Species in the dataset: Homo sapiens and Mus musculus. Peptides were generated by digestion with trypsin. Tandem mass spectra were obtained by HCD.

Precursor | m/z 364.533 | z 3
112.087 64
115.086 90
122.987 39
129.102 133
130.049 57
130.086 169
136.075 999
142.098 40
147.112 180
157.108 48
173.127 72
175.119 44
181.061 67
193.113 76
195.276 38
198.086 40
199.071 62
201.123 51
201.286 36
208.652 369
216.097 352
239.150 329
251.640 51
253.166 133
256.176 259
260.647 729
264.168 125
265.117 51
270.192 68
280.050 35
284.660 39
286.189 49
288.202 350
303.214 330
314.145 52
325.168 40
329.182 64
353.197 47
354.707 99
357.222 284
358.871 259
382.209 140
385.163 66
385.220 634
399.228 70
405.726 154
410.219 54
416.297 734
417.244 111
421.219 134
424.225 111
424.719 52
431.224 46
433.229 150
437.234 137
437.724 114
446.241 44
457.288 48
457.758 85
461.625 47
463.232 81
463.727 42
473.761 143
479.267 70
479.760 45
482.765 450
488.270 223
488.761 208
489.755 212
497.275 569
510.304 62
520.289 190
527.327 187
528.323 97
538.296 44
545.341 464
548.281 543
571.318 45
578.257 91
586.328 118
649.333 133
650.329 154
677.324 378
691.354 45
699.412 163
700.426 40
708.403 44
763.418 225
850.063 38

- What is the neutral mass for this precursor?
  Multiplying (m/z − 1.00728) by 3 gives a neutral mass of 1090.577 Da.

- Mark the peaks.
  147.112 → y1 +K
303.214 → y2 +R
650.329 → y5 +EM[+15.9949]A
763.418 → y6 +L
382.209 → y6^2+
446.241 → y7^2+ +Q
489.755 → y8^2+ +S
201.123 → b2 +IS
329.182 → b3 +Q
129.102 → y1-18
130.086 → y1-17
286.189 → y2-17
357.222 → y3-17
457.288 → y4-64
586.328 → y5-64
699.412 → y6-64
437.234 → y7-18^2+
437.724 → y7-17^2+
457.758 → y8-64^2+
173.127 → a2
112.087 → imm R-17

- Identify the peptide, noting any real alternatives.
  ISQLEM[+15.9949]ARK
Confidence in the match: confident

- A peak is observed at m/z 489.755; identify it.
  The peak at m/z 489.755 is y8^2+: the last 8 residues (SQLEMARK), charge 2+.

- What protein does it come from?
  Moesin (Msn, P26041, Mus musculus), residues 428 to 436.